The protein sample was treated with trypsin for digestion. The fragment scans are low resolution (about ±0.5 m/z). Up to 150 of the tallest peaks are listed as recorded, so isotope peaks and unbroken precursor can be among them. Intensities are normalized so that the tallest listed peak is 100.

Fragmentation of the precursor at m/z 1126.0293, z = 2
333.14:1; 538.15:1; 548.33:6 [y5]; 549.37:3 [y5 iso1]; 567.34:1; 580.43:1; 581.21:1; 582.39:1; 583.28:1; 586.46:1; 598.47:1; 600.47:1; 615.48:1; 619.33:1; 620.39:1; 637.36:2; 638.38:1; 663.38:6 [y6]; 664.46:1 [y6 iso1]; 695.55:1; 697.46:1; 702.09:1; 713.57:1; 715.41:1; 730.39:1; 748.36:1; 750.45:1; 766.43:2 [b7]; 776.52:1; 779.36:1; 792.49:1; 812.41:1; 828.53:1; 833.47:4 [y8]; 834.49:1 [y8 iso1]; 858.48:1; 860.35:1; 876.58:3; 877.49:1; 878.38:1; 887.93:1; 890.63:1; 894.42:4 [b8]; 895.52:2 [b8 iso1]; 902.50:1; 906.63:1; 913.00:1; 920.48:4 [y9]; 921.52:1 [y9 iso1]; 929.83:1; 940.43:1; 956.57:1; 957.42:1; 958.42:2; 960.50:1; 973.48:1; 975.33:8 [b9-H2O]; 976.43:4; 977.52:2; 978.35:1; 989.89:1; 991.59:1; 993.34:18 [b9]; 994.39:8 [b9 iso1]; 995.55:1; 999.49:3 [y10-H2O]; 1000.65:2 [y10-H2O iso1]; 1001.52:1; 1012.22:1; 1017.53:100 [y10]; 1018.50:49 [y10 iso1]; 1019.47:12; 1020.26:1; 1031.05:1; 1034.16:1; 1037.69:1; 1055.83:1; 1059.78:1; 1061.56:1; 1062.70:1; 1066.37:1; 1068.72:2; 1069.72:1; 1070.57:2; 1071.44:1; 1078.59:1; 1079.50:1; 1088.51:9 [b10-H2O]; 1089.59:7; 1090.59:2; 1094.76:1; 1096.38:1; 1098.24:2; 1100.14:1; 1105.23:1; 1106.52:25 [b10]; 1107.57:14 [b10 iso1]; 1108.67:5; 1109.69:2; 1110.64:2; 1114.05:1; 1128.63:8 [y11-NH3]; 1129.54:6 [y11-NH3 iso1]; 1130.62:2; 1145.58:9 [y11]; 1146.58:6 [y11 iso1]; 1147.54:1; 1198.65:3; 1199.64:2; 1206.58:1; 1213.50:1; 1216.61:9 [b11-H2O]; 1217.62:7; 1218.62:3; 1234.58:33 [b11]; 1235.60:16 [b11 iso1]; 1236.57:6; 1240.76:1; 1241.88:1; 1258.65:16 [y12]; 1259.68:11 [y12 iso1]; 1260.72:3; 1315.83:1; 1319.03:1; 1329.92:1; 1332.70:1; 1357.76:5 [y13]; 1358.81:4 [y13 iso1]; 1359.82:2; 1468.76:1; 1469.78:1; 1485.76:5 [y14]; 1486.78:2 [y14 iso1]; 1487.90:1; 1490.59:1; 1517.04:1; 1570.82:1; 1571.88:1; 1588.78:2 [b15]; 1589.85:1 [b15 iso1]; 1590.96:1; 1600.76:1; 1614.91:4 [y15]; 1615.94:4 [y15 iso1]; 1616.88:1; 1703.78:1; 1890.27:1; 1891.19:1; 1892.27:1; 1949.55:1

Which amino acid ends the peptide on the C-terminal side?
K, lysine.

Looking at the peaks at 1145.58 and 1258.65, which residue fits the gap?
For a gap of 113.07, the match is leucine or isoleucine (L/I), with residue mass 113.08.

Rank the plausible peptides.
DYDGSVEQVIQPSGIDWGGTK [99%]

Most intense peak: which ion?
Peak at m/z 1017.53, assigned y10: the last 10 residues (PSGIDWGGTK), charge 1+.

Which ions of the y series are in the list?
y5, y6, y8, y9, y10, y11, y12, y13, y14 and y15.

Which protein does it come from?
Heat shock 70 kDa protein 12B (A0A8W8L1B7), residues 266 to 286; the same sequence is also encoded elsewhere (other genes: 1).

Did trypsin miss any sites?
No, none.